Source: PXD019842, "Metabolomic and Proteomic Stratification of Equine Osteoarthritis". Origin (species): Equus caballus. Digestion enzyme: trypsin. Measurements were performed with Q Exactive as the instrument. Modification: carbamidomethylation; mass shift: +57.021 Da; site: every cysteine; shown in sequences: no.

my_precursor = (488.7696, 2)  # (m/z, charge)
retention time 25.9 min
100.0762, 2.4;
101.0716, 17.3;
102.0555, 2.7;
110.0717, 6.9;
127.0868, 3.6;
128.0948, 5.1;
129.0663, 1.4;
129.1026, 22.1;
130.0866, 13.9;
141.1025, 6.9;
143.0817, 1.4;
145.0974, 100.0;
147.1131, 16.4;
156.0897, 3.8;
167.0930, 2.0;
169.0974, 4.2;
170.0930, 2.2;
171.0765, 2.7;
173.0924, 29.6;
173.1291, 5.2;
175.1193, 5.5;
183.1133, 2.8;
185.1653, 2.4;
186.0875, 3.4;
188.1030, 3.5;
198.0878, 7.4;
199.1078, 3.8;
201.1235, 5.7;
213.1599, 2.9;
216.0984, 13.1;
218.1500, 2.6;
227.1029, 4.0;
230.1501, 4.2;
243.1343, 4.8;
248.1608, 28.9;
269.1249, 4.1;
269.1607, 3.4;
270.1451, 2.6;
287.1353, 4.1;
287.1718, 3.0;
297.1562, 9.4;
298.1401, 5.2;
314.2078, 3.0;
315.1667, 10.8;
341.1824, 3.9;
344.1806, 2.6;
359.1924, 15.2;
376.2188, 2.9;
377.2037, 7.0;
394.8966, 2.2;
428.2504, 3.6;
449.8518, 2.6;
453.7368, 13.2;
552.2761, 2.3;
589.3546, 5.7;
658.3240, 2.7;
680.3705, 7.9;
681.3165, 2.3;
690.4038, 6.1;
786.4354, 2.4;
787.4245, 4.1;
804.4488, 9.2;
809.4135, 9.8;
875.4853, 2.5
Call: TANTVIQ(+0.98)TK
Match confidence: almost certain
Chemical formula: C41H73N11O16
Backbone bonds with an ion: 7 of 8
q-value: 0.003
Protein: Inter-alpha-trypsin inhibitor heavy chain 2 (ITIH2, F7DAF6)
Position in protein: 85-93
Order not fixed by the main ion series: V5-I6
Assignments: y(1) at 147.1131, y(2) at 248.1608, y(3) at 377.2037, y(5) at 589.3546, y(6) at 690.4038, y(7) at 804.4488, y(8) at 875.4853, b(2) at 173.0924, b(3) at 287.1353, y(1)-H2O at 129.1026, y(1)-NH3 at 130.0866, y(2)-H2O at 230.1501, y(3)-H2O at 359.1924, y(7)-H2O at 786.4354, y(7)-NH3 at 787.4245, b(3)-H2O at 269.1249, a(2) at 145.0974, internal TV-CO at 173.1291, internal TV-H2O at 183.1133, internal VI-CO at 185.1653, internal AN at 186.0875, internal NT-CO at 188.1030, internal NT-H2O at 198.0878, internal TV at 201.1235, internal VI at 213.1599, internal NT at 216.0984, internal IQ(+0.98) at 243.1343, internal NTV-H2O at 297.1562, internal TVI at 314.2078, internal NTV at 315.1667, internal IQ(+0.98)T at 344.1806, internal NTVI at 428.2504